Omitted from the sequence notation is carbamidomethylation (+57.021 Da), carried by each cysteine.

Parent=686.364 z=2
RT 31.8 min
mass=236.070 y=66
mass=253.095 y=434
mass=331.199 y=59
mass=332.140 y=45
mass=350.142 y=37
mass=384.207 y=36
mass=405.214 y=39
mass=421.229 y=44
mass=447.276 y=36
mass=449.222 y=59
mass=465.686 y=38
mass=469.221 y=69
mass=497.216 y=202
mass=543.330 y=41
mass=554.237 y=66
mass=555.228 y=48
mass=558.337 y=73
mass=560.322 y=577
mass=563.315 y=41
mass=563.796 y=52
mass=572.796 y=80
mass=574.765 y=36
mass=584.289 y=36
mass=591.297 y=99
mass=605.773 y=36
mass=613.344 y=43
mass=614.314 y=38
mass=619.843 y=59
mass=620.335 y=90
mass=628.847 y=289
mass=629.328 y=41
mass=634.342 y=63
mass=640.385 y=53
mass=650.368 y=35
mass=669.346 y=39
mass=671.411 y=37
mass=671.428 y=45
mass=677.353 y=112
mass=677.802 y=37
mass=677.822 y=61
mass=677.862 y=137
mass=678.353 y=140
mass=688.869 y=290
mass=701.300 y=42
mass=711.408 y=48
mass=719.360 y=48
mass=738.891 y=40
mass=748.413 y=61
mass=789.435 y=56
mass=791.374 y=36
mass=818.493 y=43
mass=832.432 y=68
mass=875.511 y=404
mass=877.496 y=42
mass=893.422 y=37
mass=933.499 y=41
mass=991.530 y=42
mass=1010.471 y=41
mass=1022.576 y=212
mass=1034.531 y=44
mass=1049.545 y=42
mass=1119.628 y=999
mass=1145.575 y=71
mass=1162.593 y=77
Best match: DHPFGFIARPSK
Probability correct: 99%
Mods: none
Molecular formula: C64H94N18O16
Theoretical neutral mass: 1370.7095 Da
Explained intensity: 63%
Observed mass: 1370.713 Da
Interpreted peaks: 253.095: b2, 331.199: y3, 332.140: b3-H2O, 350.142: b3, 449.222: int(PFGF), 469.221: a4, 497.216: b4, 554.237: b5, 558.337: y5, 560.322: y10^2, 619.843: y11-H2O^2, 620.335: y11-NH3^2, 628.847: y11^2, 671.428: y6, 677.353: prec-H2O^2, 677.862: prec-NH3^2, 701.300: b6, 818.493: y7, 875.511: y8, 1022.576: y9, 1119.628: y10

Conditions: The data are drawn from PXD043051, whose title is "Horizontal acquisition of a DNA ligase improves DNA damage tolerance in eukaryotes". Sample organism: Adineta vaga. Conditions of this sample: material: whole animal soluble protein extract. The peptides result from digestion with trypsin. Acquisition was done on timsTOF Pro.